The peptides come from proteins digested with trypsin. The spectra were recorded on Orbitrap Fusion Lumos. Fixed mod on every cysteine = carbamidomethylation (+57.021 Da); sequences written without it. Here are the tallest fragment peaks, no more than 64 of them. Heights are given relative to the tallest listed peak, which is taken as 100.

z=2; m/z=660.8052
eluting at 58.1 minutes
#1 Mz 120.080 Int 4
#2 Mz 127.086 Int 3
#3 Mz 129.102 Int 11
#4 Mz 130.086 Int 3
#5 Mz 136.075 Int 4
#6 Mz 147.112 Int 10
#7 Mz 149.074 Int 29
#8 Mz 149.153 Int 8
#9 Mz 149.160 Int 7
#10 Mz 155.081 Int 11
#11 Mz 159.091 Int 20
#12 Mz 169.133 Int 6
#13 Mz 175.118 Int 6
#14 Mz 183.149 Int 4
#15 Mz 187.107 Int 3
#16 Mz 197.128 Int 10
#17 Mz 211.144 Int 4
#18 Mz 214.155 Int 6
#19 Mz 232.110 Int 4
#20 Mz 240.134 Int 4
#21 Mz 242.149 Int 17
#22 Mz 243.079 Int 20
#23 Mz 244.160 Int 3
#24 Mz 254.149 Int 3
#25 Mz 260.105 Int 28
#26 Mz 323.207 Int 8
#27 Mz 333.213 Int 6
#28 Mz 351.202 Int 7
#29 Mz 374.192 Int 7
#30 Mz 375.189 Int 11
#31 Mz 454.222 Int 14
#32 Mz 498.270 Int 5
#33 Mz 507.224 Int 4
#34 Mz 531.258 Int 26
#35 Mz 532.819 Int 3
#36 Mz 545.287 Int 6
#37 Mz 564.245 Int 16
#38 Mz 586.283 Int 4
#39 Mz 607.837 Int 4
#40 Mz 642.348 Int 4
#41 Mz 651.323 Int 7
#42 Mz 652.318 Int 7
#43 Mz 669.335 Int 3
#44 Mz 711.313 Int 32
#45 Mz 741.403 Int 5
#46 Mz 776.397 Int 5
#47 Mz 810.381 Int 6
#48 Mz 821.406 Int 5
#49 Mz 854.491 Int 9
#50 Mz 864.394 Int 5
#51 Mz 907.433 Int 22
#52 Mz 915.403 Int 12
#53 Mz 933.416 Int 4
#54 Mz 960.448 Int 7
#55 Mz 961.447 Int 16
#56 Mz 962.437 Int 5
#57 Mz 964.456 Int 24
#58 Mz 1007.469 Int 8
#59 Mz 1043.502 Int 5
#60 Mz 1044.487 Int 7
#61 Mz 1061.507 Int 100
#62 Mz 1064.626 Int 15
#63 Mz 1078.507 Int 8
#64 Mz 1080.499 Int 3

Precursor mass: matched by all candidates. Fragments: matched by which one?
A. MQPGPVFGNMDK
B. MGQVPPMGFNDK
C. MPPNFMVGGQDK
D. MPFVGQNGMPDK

Selected: A, MQPGPVFGNMDK. Count of matched b and y ions: 11 for A, 2 for B, 1 for C and 2 for D.

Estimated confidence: 0.99
Fragment assignments: y_1 = 147.112; y_4 = 507.224; y_5 = 564.245; y_6 = 711.313; y_7 = 810.381; y_8 = 907.433; y_8²⁺ = 454.222; y_9 = 964.456; y_10 = 1061.507; y_10²⁺ = 531.258; b_2 = 260.105; y_1-H2O = 129.102; y_1-NH3 = 130.086; y_10-H2O = 1043.502; y_10-NH3 = 1044.487; y_11-H2O²⁺ = 586.283; b_2-NH3 = 243.079; a_2 = 232.110; PG-CO internal = 127.086; PG internal = 155.081; PV-CO internal = 169.133; PV internal = 197.128; GPV internal = 254.149; PGPV internal = 351.202; PGPVF internal = 498.270; F immonium = 120.080